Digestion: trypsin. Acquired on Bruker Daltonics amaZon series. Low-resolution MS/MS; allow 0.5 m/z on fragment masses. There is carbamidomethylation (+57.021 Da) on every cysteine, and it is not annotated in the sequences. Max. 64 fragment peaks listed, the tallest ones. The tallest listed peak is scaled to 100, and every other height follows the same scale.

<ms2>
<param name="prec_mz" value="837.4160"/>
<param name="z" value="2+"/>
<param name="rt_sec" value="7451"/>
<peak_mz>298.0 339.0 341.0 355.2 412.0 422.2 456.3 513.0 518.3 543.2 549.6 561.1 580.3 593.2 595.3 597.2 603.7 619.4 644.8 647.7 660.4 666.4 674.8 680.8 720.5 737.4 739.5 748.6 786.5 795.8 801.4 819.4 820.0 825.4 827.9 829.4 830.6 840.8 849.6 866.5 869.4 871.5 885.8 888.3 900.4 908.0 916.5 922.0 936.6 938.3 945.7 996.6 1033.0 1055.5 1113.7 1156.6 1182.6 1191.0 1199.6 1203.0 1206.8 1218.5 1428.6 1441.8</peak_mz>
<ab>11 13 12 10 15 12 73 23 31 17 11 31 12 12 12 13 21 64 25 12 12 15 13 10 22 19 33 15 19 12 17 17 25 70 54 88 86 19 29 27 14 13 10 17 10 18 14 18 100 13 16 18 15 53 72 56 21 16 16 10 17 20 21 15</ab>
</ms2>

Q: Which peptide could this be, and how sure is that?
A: ILGAYGYSTEYPIAR [99%]

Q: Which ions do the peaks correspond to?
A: 456.3 is y4, 619.4 is y5, 748.6 is y6, 849.6 is y7, 936.6 is y8, 1156.6 is y10, 660.4 is y11^2+, 355.2 is b4, 518.3 is b5, 825.4 is b8, 1055.5 is b10, 1218.5 is b11, 1428.6 is b13, 720.5 is b7-H2O

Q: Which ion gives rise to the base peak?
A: The peak at m/z 936.6 comes from y8, that is, the last 8 residues (STEYPIAR), charge 1+.